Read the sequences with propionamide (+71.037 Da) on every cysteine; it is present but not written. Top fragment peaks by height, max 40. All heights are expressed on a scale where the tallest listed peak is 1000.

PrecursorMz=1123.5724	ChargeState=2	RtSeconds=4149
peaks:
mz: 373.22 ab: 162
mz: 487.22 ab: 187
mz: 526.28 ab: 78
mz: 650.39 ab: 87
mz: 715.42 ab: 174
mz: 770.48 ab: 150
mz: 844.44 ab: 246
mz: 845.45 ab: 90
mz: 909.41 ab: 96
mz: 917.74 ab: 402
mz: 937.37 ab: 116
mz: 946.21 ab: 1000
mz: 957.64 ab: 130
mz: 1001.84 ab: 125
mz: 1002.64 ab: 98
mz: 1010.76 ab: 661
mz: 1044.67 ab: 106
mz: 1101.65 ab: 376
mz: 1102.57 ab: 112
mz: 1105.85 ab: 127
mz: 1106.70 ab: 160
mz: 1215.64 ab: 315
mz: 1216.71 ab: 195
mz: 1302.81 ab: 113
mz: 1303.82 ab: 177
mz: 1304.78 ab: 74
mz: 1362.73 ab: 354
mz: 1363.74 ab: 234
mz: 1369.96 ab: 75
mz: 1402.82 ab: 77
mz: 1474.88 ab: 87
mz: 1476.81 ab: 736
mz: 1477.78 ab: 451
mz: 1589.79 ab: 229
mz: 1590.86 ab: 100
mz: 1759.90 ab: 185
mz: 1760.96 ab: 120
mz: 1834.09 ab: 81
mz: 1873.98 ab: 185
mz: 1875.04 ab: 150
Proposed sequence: IIEGPFLNFNGSIEEVNPEK 99%
Chemical formula: C102H156N24O33
Precursor error: +1.6 ppm
Matched intensity: 84%
Residues whose order the peaks leave open: P5-F6, E15-V16, P18-K20
Peaks accounted for: 946.21 y17++, 1476.81 y13+, 1010.76 y18++, 1477.78 y13+ isotope, 917.74 y16++, 1101.65 y10+, 1362.73 y12+, 1215.64 y11+, 844.44 y7+, 1363.74 y12+ isotope, 1589.79 y14+, 1216.71 y11+ isotope, 487.22 y4+, 1873.98 b17+, 1759.90 b16+, 715.42 y6+, 373.22 y3+, 1875.04 b17+ isotope, 770.48 b7+, 957.64 y8+, 1760.96 b16+ isotope, 1102.57 y10+ isotope, 1044.67 y9+, 1590.86 y14+ isotope, 845.45 y7+ isotope, 1834.09 y16+, 1402.82 b13+

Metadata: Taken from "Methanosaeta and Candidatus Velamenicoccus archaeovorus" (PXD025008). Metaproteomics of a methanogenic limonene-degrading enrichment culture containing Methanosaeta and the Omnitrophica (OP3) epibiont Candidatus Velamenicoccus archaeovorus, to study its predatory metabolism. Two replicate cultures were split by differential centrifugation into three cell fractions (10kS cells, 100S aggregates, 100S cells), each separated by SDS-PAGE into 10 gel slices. Sample conditions: run type: fraction series; organism: Methanosaeta and Candidatus Velamenicoccus archaeovorus (enrichment culture); material: cells; medium: methanogenic medium with limonene as carbon source; fraction: gel slice 10. The proteins underwent trypsin digestion. Spectra were recorded on LTQ Orbitrap Velos using CID fragmentation. Expect fragment mass errors of up to 0.5 m/z.